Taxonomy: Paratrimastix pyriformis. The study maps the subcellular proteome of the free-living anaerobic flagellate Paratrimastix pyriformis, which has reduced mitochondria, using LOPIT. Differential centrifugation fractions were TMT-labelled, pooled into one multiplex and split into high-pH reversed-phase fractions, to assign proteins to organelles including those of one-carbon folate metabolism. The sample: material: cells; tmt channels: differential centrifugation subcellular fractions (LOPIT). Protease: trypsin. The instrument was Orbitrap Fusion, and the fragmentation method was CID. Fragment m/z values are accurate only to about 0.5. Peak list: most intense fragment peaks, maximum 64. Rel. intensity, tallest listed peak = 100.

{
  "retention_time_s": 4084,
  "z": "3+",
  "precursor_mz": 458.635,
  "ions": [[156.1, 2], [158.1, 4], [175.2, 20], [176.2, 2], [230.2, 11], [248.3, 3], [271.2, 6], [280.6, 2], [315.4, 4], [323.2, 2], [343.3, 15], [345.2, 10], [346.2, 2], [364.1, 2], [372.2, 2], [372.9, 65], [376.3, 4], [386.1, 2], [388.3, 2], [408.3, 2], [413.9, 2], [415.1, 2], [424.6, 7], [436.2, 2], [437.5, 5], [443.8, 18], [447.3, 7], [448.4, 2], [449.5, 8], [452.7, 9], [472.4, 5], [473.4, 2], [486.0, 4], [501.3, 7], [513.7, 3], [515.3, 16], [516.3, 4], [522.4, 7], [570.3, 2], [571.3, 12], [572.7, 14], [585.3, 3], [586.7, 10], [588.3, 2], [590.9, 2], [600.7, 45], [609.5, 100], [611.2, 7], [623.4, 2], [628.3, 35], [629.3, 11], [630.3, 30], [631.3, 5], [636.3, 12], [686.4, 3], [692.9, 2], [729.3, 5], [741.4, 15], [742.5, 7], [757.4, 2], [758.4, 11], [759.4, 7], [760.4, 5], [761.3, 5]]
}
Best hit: [+229.1629]-TGIEVLK[+229.1629]R, 99%
Formula: C56[13C]8H114N14[15N]2O16 | Calculated monoisotopic mass: 1372.8808 Da | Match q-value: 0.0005 | Source protein: phosphoenolpyruvate carboxykinase (GTP) (PAPYR_1883, A0ABQ8UUK3) | Protein positions: 216-223 | Species: Paratrimastix pyriformis | Observed mass: 1372.883 Da
Annotated peaks: 175.2 = y(1) | 372.9 = y(4) 2+ | 437.5 = y(5) 2+ | 522.4 = y(7) 2+ | 388.3 = b(2) | 501.3 = b(3) | 630.3 = b(4) | 729.3 = b(5) | 600.7 = b(7) 2+ | 158.1 = y(1)-NH3 | 515.3 = y(2)-NH3 | 628.3 = y(3)-NH3 | 452.7 = precursor-H2O 3+ | 516.3 = y(2)-NH3 13C | 629.3 = y(3)-NH3 13C | 631.3 = b(4) 13C